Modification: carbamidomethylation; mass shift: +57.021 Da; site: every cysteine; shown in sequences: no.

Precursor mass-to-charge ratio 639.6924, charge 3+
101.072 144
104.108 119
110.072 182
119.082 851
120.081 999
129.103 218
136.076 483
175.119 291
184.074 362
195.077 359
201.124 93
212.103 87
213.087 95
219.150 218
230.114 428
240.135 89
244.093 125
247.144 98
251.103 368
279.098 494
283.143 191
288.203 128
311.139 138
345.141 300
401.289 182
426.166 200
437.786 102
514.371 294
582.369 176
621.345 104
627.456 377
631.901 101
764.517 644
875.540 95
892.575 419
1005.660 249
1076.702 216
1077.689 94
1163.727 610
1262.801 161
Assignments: 175.119: y1+ +R, 288.203: y2+ +I, 401.289: y3+ +L, 514.371: y4+ +L, 627.456: y5+ +L, 764.517: y6+ +H, 892.575: y7+ +Q, 1005.660: y8+ +L, 1076.702: y9+ +A, 1163.727: y10+ +S, 582.369: y10++, 1262.801: y11+ +V, 631.901: y11++, 230.114: b2+ +TQ, 345.141: b3+ +D, 875.540: y7-NH3+, 212.103: b2-H2O+, 213.087: b2-NH3+, 219.150: internal FV-CO, 244.093: internal QD, 247.144: internal FV, 251.103: internal DY-CO, 279.098: internal DY, 283.143: internal YF-CO, 311.139: internal YF, 426.166: internal DYF, 101.072: Q immonium, 110.072: H immonium, 120.081: F immonium, 136.076: Y immonium
Peptide call: TQDYFVSALQHLLLIR, 99%
PTMs: none; Elemental formula: C89H141N23O24; Calculated mass: 1916.0520 Da; Error: +1.8 ppm; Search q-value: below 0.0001; Protein: Cytokinesis protein sepA (bni1, Q7RWH7); Protein positions: 653-668; Taxon: Neurospora crassa; Neutral mass: 1916.055 Da; Order not shown by the fragments: T1-Q2, Y4-F5

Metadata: Species sampled: Neurospora crassa. Protein cleavage by trypsin. MS instrument: Q Exactive.